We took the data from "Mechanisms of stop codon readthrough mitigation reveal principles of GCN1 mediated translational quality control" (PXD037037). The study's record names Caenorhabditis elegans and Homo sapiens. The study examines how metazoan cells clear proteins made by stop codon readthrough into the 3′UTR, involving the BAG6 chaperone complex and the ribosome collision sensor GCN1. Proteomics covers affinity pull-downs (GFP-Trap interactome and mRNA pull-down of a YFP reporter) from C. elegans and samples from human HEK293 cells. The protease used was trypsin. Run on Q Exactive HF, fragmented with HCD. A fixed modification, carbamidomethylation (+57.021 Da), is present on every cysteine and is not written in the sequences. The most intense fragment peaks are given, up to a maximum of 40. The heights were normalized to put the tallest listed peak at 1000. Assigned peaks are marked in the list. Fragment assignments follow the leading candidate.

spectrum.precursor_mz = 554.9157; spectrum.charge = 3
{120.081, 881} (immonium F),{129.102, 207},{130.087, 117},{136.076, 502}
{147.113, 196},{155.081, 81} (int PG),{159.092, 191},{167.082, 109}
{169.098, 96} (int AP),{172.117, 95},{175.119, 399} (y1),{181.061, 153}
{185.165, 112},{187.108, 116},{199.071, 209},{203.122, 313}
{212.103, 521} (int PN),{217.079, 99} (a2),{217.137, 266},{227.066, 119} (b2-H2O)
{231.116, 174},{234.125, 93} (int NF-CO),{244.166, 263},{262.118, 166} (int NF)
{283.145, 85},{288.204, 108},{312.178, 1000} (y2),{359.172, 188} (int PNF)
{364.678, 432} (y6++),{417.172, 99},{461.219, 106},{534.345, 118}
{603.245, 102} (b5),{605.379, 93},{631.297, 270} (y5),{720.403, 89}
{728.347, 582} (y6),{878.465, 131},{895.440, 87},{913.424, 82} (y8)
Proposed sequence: EDPNFFNAPGFDHR - very likely, 90%
Modified residues: none
Calculated mass: 1661.7223 Da
Intensity explained: 56%
Cleavages seen: 6 of 13
Protein match: Beta-catenin-like protein hmp-2 (hmp-2, O44326)
Taxon: Caenorhabditis elegans
Residues whose order the peaks leave open: E1-F5, N7-A8, G10-D12